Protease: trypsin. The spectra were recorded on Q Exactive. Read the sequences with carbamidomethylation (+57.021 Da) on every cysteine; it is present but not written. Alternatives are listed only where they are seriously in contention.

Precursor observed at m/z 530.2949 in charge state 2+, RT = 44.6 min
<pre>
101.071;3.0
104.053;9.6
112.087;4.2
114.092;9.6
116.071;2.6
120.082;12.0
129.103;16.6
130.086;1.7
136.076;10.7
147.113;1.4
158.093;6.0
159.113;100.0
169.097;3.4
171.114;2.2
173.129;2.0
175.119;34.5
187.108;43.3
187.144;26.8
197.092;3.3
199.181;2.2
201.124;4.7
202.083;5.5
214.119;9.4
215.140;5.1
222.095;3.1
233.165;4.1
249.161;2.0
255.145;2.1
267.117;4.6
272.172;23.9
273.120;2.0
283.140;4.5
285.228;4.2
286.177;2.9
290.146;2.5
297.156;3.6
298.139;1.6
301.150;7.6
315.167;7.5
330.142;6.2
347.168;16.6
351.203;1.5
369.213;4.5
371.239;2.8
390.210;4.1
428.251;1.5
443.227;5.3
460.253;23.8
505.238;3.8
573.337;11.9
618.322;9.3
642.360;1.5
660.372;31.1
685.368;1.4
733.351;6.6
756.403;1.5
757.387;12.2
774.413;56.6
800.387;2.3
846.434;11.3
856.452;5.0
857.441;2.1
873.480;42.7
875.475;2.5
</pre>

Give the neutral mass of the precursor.
Computed: 1058.575 Da. Method: (m/z − 1.00728) × 2.

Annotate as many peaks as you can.
112.087: R-NH3 immonium, 158.093: y1-NH3, 159.113: a2, 169.097: b2-H2O, 171.114: int(IG), 173.129: int(SL-CO), 175.119: y1, 187.108: b2, 201.124: int(SL), 202.083: int(NS), 214.119: int(VN), 273.120: y2-NH3, 283.140: int(VNS-H2O), 286.177: b3, 290.146: y2, 297.156: int(NSL-H2O), 301.150: int(VNS), 315.167: int(NSL), 330.142: y3-NH3, 347.168: y3, 428.251: int(NSLI), 443.227: y4-NH3, 460.253: y4, 573.337: y5, 642.360: y6-H2O, 660.372: y6, 756.403: y7-H2O, 757.387: y7-NH3, 774.413: y7, 856.452: y8-NH3, 873.480: y8

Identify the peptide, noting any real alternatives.
SVVNSLIGDR
Confidence: confident, 99%

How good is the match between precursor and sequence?
Error +3.0 ppm vs. calculated m/z 530.2933.

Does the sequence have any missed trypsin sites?
None.

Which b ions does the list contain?
b2 and b3.